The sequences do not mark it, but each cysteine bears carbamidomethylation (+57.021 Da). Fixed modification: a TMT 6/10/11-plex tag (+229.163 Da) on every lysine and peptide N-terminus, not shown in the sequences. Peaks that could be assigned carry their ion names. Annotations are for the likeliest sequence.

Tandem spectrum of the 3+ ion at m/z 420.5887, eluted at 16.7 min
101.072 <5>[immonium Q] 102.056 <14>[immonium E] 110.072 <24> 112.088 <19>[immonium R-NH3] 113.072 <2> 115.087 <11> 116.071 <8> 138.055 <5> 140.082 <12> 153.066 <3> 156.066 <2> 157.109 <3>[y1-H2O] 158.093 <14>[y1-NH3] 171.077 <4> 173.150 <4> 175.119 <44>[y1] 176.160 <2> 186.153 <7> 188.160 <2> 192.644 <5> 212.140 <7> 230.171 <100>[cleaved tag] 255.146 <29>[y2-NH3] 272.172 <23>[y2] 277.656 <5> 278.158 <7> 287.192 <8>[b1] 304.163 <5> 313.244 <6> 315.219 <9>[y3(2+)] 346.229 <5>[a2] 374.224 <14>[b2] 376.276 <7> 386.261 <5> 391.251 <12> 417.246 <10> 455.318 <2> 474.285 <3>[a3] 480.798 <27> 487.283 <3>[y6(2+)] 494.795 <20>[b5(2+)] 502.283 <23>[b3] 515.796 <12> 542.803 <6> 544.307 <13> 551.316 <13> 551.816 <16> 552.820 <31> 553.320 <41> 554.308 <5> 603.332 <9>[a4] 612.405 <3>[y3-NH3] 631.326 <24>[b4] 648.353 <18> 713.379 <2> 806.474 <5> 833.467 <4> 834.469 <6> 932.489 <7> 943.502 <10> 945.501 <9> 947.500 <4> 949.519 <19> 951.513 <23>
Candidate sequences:
1. GSQEKPR 99%
Calculated monoisotopic mass: 1258.7399 Da; Precursor error: +3.4 ppm; Intensity explained: 46%; Bonds covered: 6 of 6; Neutral mass: 1258.744 Da; Stretches of unproven order: none

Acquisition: Taxon: Mus musculus. The sample: material: skeletal muscle. Peptides were produced with trypsin as the protease. The experiment used Q Exactive HF as its mass spectrometer.